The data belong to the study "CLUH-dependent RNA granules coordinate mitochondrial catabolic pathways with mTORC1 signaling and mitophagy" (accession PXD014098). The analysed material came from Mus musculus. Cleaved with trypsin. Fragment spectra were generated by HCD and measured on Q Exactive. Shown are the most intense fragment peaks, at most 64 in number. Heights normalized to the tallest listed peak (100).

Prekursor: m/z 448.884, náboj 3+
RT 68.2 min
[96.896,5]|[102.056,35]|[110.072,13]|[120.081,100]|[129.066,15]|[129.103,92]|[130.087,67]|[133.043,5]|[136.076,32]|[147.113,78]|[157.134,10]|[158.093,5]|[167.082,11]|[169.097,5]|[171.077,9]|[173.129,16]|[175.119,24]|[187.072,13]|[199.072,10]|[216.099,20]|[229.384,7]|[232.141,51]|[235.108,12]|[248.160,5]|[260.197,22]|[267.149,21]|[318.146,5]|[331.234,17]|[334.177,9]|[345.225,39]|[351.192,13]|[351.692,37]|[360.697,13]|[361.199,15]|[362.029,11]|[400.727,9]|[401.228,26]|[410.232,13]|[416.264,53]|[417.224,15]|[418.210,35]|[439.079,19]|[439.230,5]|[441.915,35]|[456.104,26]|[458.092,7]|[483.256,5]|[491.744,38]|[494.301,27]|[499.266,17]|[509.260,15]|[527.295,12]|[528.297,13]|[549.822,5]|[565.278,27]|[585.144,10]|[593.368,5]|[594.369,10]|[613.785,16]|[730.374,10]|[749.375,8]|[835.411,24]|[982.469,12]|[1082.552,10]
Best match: TNFFGTRDVC(+57.02)K 0.90
Modifications: carbamidomethylation on C10 | Chemical formula: C58H89N17O18S | Bonds covered: 4 of 10 | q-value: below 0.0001 | Precursor neutral mass: 1343.630 Da
Peak identities: 120.081: imm. F, 129.103: y(1)-18, 147.113: y(1), 130.087: y(1)-17, 491.744: y(8)(2+), 418.210: y(7)(2+), 565.278: y(9)(2+), 835.411: y(7), 216.099: b(2), 613.785: y(10)-17(2+), 199.072: b(2)-17, 133.043: imm. C(cam)